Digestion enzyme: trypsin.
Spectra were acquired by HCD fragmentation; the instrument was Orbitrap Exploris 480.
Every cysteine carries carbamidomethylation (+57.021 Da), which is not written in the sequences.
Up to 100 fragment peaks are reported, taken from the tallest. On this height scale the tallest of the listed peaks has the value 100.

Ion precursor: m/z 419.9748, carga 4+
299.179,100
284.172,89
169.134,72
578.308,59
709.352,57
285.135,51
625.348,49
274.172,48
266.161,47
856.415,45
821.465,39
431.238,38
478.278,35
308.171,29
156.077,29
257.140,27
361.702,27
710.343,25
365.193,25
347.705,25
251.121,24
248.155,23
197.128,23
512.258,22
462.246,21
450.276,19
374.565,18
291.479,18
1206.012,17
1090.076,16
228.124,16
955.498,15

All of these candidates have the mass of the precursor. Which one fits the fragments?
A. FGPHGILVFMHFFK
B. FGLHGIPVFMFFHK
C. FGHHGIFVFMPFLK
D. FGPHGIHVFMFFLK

Chosen: B (FGLHGIPVFMFFHK).

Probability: 0.99
Fragment matches: 228.124 (b4++); 266.161 (y2-H2O); 284.172 (y2); 308.171 (internal GLH); 361.702 (b7++); 365.193 (internal GLHG); 431.238 (y3); 512.258 (b5); 578.308 (y4); 625.348 (b6); 709.352 (y5); 821.465 (b8); 856.415 (y6); 955.498 (y7)